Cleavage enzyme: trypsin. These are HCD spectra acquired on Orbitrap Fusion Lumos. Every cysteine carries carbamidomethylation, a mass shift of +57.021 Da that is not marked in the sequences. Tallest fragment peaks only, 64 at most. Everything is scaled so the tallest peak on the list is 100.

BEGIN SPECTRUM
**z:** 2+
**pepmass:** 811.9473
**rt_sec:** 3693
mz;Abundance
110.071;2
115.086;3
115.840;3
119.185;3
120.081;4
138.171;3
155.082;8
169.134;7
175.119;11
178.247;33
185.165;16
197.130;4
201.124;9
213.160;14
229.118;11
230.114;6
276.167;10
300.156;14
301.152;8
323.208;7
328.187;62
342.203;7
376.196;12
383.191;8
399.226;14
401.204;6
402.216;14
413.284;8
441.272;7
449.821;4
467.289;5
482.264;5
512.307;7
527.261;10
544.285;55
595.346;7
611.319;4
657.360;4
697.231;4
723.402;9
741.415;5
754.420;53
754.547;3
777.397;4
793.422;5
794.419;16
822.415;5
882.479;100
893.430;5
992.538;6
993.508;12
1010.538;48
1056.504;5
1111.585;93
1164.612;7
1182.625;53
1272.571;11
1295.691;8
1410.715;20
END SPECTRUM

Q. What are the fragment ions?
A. y1 at 175.119, y4 at 376.196, y6 at 544.285, y8 at 754.420, y10 at 882.479, y11 at 1010.538, y12 at 1111.585, y13 at 1182.625, b2 at 213.160, b3 at 328.187, b4 at 441.272, b5 at 512.307, b7 at 741.415, y6-NH3 at 527.261, y9-NH3 at 794.419, y11-NH3 at 993.508, y13-H2O at 1164.612, b6-H2O at 595.346, b7-H2O at 723.402, a2 at 185.165, int. GP at 155.082, int. LD-CO at 201.124, int. LD at 229.118, int. TQ at 230.114, int. DLA at 300.156, int. ATQ at 301.152, int. LDL at 342.203, int. DLAT at 401.204

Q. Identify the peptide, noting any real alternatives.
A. {"VLDLATQAGPLPAGGSR": "high, 99%"}

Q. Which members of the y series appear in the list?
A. y1, y4, y6, y8, y10, y11, y12 and y13.

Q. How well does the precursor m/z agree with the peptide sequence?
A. Theory gives m/z 811.9467; the error is then +0.8 ppm.